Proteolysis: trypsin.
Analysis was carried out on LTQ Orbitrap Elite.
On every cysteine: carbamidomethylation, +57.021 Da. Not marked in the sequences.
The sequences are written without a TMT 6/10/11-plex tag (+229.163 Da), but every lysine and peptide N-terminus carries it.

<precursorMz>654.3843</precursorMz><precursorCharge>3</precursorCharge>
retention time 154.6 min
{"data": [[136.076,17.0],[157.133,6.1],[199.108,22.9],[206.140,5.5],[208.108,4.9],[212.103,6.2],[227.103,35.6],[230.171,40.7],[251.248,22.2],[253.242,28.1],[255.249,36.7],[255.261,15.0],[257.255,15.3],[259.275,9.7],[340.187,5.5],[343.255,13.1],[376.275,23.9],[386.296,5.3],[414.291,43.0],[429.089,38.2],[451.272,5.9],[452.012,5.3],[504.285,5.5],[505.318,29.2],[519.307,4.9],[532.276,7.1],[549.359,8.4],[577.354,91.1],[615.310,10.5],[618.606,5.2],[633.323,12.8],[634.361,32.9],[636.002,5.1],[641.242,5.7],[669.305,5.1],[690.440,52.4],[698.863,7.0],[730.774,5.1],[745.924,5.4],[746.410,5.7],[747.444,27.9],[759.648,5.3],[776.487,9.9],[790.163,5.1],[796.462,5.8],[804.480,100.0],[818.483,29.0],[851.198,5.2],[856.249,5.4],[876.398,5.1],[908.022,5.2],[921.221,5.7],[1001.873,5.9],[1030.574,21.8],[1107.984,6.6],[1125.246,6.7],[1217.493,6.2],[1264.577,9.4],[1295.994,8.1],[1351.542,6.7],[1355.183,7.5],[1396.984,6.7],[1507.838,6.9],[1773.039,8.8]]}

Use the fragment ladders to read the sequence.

The precursor m/z of 654.3843 at charge 3+ translates to a neutral mass of 1960.131 Da.

y-ion series, C-terminus onward, starting at 19.018 (water plus a proton):
y1 376.275: +357.257 = K(+229.16)
y2 505.318: +129.043 = E
y3 634.361: +129.043 = E
y4 747.444: +113.083 = L/I
y5 818.483: +71.039 = A
From the last y ion up to MH+: 1142.66 = a gap (residues unknown)

b series, N-terminal end first, starting from the mass of a proton (1.007):
b1 343.255: +342.248 = L/I with the terminal +229.16
b2 414.291: +71.036 = A
b3 577.354: +163.063 = Y
b4 690.440: +113.086 = L/I
b5 804.480: +114.040 = N
b7 1030.574: +226.094 = maybe E + P; order not shown

Across the two ladders, b 1030.574 to the complement of y 818.483: 113.09 = L/I

Partial sequence: LAYLN{226.094}LALEEK. L = Leu or Ile.

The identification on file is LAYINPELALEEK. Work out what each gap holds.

PE weighs 226.095, for the gap of 226.094.
Calculated mass 1960.129 Da; observed 1960.131 Da.

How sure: firm
What each peak is: y1 = 376.275, y2 = 505.318, y3 = 634.361, y4 = 747.444, y5 = 818.483, b1 = 343.255, b2 = 414.291, b3 = 577.354, b4 = 690.440, b5 = 804.480, b7 = 1030.574, a2 = 386.296, a3 = 549.359, a5 = 776.487, internal PE-CO = 199.108, internal NP = 212.103, internal PE = 227.103, internal PEL = 340.187, immonium Y = 136.076, intact tag = 230.171